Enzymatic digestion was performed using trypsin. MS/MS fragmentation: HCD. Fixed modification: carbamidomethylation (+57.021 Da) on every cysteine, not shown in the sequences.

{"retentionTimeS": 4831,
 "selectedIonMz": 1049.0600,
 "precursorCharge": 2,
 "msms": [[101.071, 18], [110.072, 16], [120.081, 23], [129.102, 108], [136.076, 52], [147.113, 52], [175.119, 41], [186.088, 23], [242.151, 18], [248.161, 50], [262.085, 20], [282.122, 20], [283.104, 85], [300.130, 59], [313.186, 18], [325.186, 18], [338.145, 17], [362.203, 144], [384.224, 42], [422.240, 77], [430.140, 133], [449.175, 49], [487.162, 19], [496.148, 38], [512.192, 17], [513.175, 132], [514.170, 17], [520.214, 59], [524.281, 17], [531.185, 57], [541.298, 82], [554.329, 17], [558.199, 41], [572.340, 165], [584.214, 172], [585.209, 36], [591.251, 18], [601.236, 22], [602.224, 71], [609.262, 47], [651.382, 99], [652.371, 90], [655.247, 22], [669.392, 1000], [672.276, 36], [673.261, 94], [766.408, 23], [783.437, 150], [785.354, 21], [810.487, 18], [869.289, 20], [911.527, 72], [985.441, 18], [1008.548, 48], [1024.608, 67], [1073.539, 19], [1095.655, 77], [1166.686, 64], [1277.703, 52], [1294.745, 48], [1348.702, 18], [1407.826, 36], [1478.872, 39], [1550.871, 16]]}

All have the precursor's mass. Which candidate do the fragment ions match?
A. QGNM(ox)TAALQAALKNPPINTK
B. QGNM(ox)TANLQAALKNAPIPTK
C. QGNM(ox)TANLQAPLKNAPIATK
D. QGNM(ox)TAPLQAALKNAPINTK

A, i.e. QGNM(ox)TAALQAALKNPPINTK.

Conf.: very high
Fragment annotation: 101.071 a1, 129.102 y1-H2O, 147.113 y1, 186.088 b2, 242.151 internal LQ, 248.161 y2, 262.085 internal NM(ox), 282.122 b3-H2O, 283.104 b3-NH3, 300.130 b3, 313.186 internal ALQ, 325.186 internal PIN, 362.203 y3, 384.224 internal AALQ, 422.240 internal NPPI, 430.140 b4-NH3, 531.185 b5-NH3, 554.329 y5-H2O, 572.340 y5, 601.236 b6-H2O, 602.224 b6-NH3, 651.382 y6-H2O, 652.371 y6-NH3, 669.392 y6, 672.276 b7-H2O, 673.261 b7-NH3, 766.408 y7-NH3, 783.437 y7, 785.354 b8-H2O, 911.527 y8, 985.441 b10-NH3, 1024.608 y9, 1095.655 y10, 1166.686 y11, 1277.703 y12-NH3, 1294.745 y12, 1407.826 y13, 1478.872 y14